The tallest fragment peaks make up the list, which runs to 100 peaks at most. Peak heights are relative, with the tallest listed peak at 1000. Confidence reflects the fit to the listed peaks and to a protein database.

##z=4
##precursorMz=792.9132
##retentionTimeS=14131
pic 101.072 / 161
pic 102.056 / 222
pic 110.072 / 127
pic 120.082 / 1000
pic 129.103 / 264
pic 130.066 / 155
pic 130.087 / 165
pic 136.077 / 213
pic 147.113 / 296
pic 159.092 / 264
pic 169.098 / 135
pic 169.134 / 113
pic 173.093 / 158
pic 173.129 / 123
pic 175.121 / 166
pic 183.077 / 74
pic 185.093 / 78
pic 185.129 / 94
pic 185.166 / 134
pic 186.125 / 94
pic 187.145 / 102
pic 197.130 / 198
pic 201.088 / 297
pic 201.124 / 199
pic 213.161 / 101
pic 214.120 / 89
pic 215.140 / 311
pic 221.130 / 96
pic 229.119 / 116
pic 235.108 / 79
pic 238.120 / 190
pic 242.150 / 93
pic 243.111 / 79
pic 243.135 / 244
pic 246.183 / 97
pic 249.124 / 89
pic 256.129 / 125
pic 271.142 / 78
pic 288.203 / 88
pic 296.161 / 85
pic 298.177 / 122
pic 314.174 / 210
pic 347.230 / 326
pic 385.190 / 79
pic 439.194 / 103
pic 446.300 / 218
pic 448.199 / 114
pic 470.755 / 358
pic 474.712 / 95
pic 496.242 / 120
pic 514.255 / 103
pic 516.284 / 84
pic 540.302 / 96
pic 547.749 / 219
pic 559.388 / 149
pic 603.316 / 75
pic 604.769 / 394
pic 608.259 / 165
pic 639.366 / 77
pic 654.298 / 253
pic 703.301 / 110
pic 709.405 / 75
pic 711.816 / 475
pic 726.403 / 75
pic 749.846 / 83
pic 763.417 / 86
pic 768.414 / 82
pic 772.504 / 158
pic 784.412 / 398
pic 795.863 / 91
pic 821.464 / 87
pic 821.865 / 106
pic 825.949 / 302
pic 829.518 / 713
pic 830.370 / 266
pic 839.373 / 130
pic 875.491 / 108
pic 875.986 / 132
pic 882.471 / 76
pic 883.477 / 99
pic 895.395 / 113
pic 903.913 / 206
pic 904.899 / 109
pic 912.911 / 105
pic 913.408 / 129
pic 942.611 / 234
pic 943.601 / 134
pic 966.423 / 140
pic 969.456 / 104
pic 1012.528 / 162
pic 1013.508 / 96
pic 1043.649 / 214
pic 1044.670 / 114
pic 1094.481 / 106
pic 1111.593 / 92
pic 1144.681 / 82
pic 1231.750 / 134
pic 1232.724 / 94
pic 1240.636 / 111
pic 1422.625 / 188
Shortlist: {"M[+15.9949]SHHVWTAQNVDPASFLSTTLGNVLVTVK": "99%"}
Mods: oxidation on M1
Molecular formula: C141H222N38O43S
Precursor mass error: +5.1 ppm
Observed mass: 3167.624 Da
Fragment matches: F immonium at 120.08, y8 at 829.52, b12 2+ at 711.82, b10 2+ at 604.77, y3 at 347.23, y4-NH3 2+ at 215.14, y1 at 147.11, b15-H2O 2+ at 830.37, W immonium at 159.09, y1-H2O at 129.10, b11 2+ at 654.30, y9 at 942.61, b9 2+ at 547.75, y4 at 446.30, y10 at 1043.65, b16-H2O 2+ at 903.91, int. LS at 201.12, int. PAS-H2O at 238.12, b12 at 1422.63, b5 at 608.26, y1-NH3 at 130.09, Q immonium at 101.07, int. TA at 173.09, y7 at 772.50, y5 at 559.39, b8 at 966.42, int. PA at 169.10, int. VL-CO at 185.17, b15 2+ at 839.37, b16 2+ 13C at 913.41, H immonium at 110.07, int. PAS at 256.13, int. LS-CO at 173.13, b7 2+ at 448.20, b7 at 895.40, b12-NH3 2+ at 703.30, b9 at 1094.48, b16 2+ at 912.91, b17 2+ at 969.46, b7-H2O 2+ at 439.19, int. VL at 213.16, y2 at 246.18, b8-H2O 2+ at 474.71, int. NV-CO at 186.13, b14 2+ at 795.86, int. NV at 214.12, int. PASFL at 516.28, y11 at 1144.68, int. SF at 235.11, int. QN at 243.11, int. GNV at 271.14, int. PASFLS at 603.32
Likely co-fragmented peptide: EALEALVPVTIEVEVPFDLHR (3+, m/z 792.77): y1 at 175.12, b2 at 201.09, b3 at 314.17, b5 at 514.26, b7 at 726.40, y6 at 784.41, y7 at 883.48, y8 at 1012.53, y9 at 1111.59, y10 at 1240.64

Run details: The specimen is from Homo sapiens. Conditions of this sample: material: cell line; clinical group: cervical cancer; strain: ME180C13. Digestion: trypsin. The peptide ions were fragmented by HCD.